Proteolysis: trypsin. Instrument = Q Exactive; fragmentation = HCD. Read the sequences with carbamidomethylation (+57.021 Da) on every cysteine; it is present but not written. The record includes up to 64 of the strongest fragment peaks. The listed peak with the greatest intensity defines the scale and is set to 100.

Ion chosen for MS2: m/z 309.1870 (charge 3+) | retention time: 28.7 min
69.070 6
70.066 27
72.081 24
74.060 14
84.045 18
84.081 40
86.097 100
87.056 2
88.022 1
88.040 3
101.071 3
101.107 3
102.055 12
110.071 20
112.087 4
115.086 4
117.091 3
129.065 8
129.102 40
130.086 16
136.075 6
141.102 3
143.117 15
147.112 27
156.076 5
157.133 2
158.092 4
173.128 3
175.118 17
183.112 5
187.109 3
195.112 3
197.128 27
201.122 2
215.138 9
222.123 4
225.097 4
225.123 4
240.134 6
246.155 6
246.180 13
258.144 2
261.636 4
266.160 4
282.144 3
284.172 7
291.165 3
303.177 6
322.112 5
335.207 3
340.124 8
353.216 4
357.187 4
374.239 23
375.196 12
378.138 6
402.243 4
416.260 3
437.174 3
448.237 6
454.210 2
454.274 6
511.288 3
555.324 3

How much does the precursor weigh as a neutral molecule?
With 1.00728 as the proton mass, (m/z − 1.00728) × 3 = 924.539 Da.

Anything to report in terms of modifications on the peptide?
No, nothing to report.

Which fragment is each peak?
74.060 → y1^2+
84.045 → Imm-E-H2O
84.081 → Imm-K-NH3
86.097 → Imm-L/I
101.107 → Imm-K
102.055 → a1
110.071 → Imm-H
129.102 → y1-H2O
130.086 → y1-NH3
147.112 → y1
240.134 → b2-H2O
258.144 → b2
266.160 → y2-H2O
284.172 → y2
353.216 → b3-H2O
454.274 → y4
511.288 → b5-H2O
555.324 → y5

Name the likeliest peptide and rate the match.
* EKLTGLHK (confidence 99%)